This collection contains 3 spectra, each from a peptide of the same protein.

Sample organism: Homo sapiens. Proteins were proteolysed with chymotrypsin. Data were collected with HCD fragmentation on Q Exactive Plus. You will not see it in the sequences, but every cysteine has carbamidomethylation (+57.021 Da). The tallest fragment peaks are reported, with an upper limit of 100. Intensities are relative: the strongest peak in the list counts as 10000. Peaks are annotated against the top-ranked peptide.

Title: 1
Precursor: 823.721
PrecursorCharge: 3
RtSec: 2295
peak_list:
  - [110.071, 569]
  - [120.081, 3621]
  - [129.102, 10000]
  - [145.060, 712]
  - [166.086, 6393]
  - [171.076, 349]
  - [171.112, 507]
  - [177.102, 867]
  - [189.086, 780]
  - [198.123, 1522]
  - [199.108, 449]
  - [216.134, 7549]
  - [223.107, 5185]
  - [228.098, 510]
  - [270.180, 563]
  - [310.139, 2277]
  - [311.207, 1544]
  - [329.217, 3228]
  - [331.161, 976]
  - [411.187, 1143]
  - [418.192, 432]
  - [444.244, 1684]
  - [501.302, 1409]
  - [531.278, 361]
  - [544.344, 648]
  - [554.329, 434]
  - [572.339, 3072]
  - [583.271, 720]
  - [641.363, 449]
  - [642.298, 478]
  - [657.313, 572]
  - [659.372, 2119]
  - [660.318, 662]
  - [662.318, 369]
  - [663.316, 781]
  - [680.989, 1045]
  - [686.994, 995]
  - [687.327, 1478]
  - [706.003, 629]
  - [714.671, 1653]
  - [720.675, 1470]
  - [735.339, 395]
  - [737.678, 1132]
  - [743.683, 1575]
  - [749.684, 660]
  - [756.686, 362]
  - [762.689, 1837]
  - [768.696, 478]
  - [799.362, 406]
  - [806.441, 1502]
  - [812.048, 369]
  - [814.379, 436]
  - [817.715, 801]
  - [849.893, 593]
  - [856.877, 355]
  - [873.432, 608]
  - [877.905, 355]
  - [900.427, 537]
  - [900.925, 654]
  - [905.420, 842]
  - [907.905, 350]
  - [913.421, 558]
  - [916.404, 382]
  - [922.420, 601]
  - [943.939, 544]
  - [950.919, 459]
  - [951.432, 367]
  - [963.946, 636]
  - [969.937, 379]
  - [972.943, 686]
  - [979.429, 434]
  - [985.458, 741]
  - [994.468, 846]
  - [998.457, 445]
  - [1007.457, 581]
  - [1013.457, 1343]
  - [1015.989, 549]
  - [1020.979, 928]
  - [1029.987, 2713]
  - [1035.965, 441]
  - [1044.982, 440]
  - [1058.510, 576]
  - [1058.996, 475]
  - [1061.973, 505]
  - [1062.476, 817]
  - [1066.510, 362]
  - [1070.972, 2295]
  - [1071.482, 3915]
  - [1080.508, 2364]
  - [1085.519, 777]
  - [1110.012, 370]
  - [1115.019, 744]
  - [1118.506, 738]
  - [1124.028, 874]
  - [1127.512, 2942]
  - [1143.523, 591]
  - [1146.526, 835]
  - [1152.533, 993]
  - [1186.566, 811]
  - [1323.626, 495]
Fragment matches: 166.086 y1, 223.107 y2, 310.139 y3, 411.187 y4, 583.271 y6, 1085.519 y11, 1186.566 y12, 1323.626 y13, 662.318 y13 2+, 905.420 y19 2+, 969.937 y20 2+, 1013.457 y21 2+, 1070.972 y22 2+, 1127.512 y23 2+, 216.134 b2, 329.217 b3, 444.244 b4, 531.278 b5, 660.318 b6, 873.432 b9, 1146.526 b12, 642.298 b13 2+, 814.379 b16 2+, 900.427 b18 2+, 943.939 b19 2+, 994.468 b20 2+, 1029.987 b21 2+, 1080.508 b22 2+, 1124.028 b23 2+, 1152.533 b24 2+, 1061.973 y22-H2O 2+, 1118.506 y23-H2O 2+, 198.123 b2-H2O, 199.108 b2-NH3, 311.207 b3-H2O, 985.458 b20-H2O 2+, 1020.979 b21-H2O 2+, 1115.019 b23-H2O 2+, 1143.523 b24-H2O 2+, 817.715 p-H2O 3+, 145.060 internal SG, 171.076 internal TS-H2O, 189.086 internal TS, 110.071 imm(H), 120.081 imm(F), 900.925 b18 2+ isotope, 1062.476 y22-H2O 2+ isotope, 1071.482 y22 2+ isotope
Proposed sequence: SKIDSEGGVSAN[+0.9840]HTSRATSTATSGF (0.95)

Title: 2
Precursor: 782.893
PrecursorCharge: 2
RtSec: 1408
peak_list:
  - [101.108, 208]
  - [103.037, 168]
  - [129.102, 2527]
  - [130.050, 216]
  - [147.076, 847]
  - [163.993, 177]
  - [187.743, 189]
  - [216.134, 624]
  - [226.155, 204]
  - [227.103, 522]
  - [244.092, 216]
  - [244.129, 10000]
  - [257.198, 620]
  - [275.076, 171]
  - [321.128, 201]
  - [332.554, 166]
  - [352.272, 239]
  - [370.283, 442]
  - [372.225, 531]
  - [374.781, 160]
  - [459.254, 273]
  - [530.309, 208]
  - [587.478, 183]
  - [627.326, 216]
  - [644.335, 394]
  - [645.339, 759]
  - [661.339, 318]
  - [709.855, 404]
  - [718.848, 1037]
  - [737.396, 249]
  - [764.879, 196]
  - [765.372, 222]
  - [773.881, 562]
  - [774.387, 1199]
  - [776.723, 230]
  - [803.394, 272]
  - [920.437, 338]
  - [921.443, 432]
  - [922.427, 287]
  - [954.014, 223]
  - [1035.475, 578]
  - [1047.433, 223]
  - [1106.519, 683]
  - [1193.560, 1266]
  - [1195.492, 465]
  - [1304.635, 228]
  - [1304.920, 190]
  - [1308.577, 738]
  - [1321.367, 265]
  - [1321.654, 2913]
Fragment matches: 147.076 y1, 244.129 y2, 372.225 y3, 459.254 y4, 644.335 y6, 920.437 y8, 1195.492 y10, 1308.577 y11, 718.848 y12 2+, 257.198 b2, 370.283 b3, 530.309 b4, 645.339 b5, 921.443 b7, 1035.475 b8, 1106.519 b9, 1193.560 b10, 1321.654 b11, 661.339 b11 2+, 709.855 b12 2+, 130.050 y1-NH3, 227.103 y2-NH3, 352.272 b3-H2O, 627.326 b5-H2O, 1304.635 b11-NH3, 101.108 a1, 773.881 p-H2O 2+, 774.387 p-NH3 2+, 216.134 internal SK, 226.155 internal KP, 244.092 internal EN
Proposed sequence: KKICDFENASKPQ (0.99)

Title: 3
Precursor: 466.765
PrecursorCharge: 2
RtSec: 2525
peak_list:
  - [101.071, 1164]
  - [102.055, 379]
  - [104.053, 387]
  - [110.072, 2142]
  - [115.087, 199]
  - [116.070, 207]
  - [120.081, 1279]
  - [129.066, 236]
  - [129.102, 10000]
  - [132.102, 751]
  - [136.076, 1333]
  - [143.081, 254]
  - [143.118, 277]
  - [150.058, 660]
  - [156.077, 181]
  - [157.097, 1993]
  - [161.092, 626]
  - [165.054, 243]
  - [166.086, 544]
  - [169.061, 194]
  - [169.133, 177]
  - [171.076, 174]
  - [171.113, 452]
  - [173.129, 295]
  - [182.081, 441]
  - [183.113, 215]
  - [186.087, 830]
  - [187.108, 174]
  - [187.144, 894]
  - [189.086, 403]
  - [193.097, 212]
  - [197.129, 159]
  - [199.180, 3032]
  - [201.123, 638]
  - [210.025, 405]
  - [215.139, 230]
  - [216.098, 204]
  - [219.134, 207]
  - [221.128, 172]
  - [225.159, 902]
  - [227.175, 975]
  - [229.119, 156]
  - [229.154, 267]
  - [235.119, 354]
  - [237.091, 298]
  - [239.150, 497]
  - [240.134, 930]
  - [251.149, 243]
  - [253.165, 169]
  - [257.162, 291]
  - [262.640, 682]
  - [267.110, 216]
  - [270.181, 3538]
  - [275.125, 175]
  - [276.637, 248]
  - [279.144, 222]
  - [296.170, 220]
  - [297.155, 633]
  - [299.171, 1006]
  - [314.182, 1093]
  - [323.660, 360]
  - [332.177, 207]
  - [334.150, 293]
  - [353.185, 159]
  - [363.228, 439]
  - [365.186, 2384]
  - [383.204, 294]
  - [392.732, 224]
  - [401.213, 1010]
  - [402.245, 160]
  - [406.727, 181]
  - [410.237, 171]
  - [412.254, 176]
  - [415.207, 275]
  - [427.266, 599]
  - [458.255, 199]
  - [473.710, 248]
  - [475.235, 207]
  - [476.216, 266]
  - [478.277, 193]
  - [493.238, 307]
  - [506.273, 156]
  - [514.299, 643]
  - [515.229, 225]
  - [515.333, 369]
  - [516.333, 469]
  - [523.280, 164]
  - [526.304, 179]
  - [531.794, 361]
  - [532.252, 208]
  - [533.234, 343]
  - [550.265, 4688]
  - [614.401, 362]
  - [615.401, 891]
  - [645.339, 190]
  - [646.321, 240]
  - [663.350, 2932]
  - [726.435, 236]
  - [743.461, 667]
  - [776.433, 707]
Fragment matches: 150.058 y1, 237.091 y2, 365.186 y3, 550.265 y5, 663.350 y6, 332.177 y6 2+, 776.433 y7, 157.097 b2, 270.181 b3, 475.235 y4-H2O, 476.216 y4-NH3, 532.252 y5-H2O, 533.234 y5-NH3, 645.339 y6-H2O, 646.321 y6-NH3, 129.102 a2, 458.255 p-NH3 2+, 143.118 internal IG-CO, 171.113 internal IG, 186.087 internal GQ, 199.180 internal II-CO, 227.175 internal II, 257.162 internal QK, 299.171 internal IGQ, 314.182 internal GQK, 401.213 internal GQKS, 412.254 internal IIGQ, 427.266 internal IGQK, 101.071 imm(Q), 104.053 imm(M)
Proposed sequence: GVIIGQKSM (0.99)

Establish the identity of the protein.
Peroxisomal multifunctional enzyme type 2 (HSD17B4, P51659).

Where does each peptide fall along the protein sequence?
KKICDFENASKPQ (274-286), SKIDSEGGVSANHTSRATSTATSGF (300-324), GVIIGQKSM (378-386).

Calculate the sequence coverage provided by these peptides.
The covered part amounts to 47 of 736 residues (6%).